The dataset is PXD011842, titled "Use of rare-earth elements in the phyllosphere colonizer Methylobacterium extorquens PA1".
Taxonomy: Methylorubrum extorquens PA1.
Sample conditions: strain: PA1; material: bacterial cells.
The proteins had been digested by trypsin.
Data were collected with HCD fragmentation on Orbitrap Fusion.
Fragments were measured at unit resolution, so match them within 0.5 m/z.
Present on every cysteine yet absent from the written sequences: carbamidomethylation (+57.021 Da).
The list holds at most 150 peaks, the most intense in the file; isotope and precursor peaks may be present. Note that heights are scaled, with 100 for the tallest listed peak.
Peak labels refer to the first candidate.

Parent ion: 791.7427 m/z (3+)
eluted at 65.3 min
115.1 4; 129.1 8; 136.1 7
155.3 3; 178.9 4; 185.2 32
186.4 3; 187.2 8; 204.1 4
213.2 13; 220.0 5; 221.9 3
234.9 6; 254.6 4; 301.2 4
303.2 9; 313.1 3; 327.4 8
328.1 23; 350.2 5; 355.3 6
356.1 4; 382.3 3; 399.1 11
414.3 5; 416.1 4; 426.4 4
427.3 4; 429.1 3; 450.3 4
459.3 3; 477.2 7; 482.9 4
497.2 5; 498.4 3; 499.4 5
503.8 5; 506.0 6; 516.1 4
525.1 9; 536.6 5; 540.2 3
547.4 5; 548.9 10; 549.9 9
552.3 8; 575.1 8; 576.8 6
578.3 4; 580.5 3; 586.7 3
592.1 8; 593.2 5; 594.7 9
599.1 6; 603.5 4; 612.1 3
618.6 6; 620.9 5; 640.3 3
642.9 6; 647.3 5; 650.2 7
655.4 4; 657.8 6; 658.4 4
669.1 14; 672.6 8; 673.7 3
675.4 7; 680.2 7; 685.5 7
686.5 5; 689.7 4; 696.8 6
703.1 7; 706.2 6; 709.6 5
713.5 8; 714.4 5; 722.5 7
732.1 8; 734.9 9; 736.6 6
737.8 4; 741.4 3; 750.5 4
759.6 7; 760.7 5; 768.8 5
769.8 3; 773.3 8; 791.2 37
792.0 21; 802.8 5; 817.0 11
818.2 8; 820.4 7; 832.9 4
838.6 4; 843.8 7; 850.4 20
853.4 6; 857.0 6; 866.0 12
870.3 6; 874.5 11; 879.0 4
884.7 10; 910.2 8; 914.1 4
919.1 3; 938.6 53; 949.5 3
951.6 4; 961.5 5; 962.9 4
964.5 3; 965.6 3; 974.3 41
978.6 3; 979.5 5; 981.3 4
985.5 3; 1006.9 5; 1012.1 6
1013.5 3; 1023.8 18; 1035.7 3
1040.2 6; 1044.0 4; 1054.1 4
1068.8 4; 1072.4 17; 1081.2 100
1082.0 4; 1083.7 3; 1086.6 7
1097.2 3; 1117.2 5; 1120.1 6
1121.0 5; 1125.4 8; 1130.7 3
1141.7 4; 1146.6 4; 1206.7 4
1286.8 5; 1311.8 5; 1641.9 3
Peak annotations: a2 (185.2), b2 (213.2), b3 (328.1), b4 (427.3), b7 (741.4), y15(2+) (817.0), y8 (850.4), y16(2+) (874.5), y17(2+) (938.6), y18(2+) (974.3), y19(2+) (1023.8), y20-H2O(2+) or y20-NH3(2+) (1072.4), y20(2+) (1081.2)
Likeliest peptide: LVDVAQDAVIREVDCGTTNGIK
Probability: 99%
Formula: C99H169N29O36S | Theoretical neutral mass: 2372.2006 Da | Precursor error: +2.4 ppm | Matched intensity: 31% | Backbone bonds with an ion: 7 of 21 | Protein match: DNA-directed RNA polymerase subunit beta' (rpoC, A9W8N9) | Protein positions: 806-827 | Order not fixed by the main ion series: L1-V2, A8-D14, C15-K22